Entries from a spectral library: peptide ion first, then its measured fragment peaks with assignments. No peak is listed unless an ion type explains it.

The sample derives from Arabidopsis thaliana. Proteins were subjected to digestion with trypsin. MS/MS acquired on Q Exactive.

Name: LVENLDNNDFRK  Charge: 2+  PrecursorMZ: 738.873
147.113	6.7% "y1",
185.164	89.6% "a2",
200.138	8.3% "internal NL-CO",
201.122	6.3% "internal VE-CO",
213.160	54.7% "b2",
216.097	3.3% "internal EN-CO",
226.082	9.3% "internal EN-H2O",
228.134	3.5% "internal NL",
229.118	7.1% "internal VE",
244.093	14.4% "internal EN",
303.213	9.4% "y2",
342.202	11.8% "b3",
343.161	10.4% "internal VEN",
357.176	7.7% "internal ENL",
439.222	7.3% "b4-NH3",
450.280	40.8% "y3",
456.243	15.8% "b4",
511.256	8.1% "y8 2+",
565.308	8.1% "y4",
568.278	19.6% "y9 2+",
623.792	40.2% "y10-H2O 2+",
632.797	73.2% "y10 2+",
682.334	36.2% "y11 2+",
730.364	28.3% "parent-NH3 2+",
776.367	9.4% "y6-NH3",
793.393	61.6% "y6",
908.420	93.8% "y7",
1021.502	42.2% "y8",
1135.544	81.7% "y9",
1247.562	41.6% "y10-NH3",
1264.588	100.0% "y10"
ID confidence: 99%